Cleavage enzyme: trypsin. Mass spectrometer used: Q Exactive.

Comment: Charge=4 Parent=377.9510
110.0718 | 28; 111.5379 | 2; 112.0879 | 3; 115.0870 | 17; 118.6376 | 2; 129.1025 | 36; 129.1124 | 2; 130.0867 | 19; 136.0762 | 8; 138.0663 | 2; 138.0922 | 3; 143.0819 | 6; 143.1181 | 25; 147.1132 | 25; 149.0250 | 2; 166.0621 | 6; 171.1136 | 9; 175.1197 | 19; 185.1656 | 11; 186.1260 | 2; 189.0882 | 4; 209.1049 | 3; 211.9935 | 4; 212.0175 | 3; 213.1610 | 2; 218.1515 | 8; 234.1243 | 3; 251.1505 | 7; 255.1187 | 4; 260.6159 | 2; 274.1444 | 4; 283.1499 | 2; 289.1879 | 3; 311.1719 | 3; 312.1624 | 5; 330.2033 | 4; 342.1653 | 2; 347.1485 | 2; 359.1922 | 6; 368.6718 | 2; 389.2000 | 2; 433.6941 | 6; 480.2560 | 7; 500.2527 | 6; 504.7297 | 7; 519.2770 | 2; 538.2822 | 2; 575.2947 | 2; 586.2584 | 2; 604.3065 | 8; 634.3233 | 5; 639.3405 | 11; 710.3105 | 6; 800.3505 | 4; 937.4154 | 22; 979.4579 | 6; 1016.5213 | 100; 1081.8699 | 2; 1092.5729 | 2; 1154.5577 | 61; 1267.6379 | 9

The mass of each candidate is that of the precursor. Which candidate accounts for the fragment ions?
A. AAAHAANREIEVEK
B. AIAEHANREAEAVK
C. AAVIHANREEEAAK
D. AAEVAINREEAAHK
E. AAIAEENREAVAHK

Best fit: C

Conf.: high, 99%
Fragment matches: imm. H at 110.0718 | imm. R-NH3 at 112.0879 | a2 at 115.0870 | y1-H2O at 129.1025 | imm. R at 129.1124 | y1-NH3 at 130.0867 | b2 at 143.0819 | y1 at 147.1132 | y2 at 218.1515 | y5++ at 274.1444 | y3 at 289.1879 | y9-H2O++ at 500.2527 | y11++ at 634.3233 | y10 at 1154.5577 | y11 at 1267.6379